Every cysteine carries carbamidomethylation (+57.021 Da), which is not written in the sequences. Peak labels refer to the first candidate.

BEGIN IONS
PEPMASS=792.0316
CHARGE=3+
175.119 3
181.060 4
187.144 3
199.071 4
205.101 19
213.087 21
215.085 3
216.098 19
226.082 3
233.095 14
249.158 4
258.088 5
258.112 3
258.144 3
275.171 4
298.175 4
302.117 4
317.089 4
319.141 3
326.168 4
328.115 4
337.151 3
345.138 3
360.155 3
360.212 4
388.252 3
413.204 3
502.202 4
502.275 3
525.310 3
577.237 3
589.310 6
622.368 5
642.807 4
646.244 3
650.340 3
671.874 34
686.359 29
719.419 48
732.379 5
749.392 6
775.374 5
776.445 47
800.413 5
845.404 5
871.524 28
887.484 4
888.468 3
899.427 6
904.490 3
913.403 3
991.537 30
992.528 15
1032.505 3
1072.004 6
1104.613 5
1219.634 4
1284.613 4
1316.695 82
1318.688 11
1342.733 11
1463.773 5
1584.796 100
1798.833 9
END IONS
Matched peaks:
275.171	y2 +QK
388.252	y3 +L
525.310	y4 +H
622.368	y5 +P
719.419	y6 +P
360.212	y6++
776.445	y7 +G
904.490	y8 +Q
991.537	y9 +S
1104.613	y10 +I
1219.634	y11 +D
1316.695	y12 +P
1463.773	y13 +F
732.379	y13++
899.427	y16++ +SSC
233.095	b2 +MT
577.237	b5 +SQE
258.144	y2-NH3
887.484	y8-NH3
650.340	y12-NH3++
215.085	b2-H2O
302.117	b3-H2O
646.244	b6-H2O
205.101	a2
213.087	PD internal
216.098	SQ internal
326.168	PDI internal
345.138	SQE internal
360.155	FPD internal
413.204	PDIS internal
Proposed sequence: MTSQESSCFPDISQGPPHLQK 99%
PTMs: only the fixed ones; Molecular formula: C100H156N28O35S2; Calculated mass: 2373.0729 Da; Intensity explained: 52%; Bond coverage: 14 of 20; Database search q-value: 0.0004; From protein: SWIRM domain-containing protein (NEMVEDRAFT_v1g105193, A7S5A0); Organism: Nematostella vectensis; Neutral mass: 2373.073 Da; Residues whose order the peaks leave open: M1-T2, S3-E5, S6-C8, Q20-K21

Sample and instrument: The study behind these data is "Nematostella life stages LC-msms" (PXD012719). The sample under study is from Nematostella vectensis. Digestion protease: trypsin. Instrument for these spectra: Q Exactive. Processing: isotope clusters collapsed and converted to charge 1; other peaks left as measured.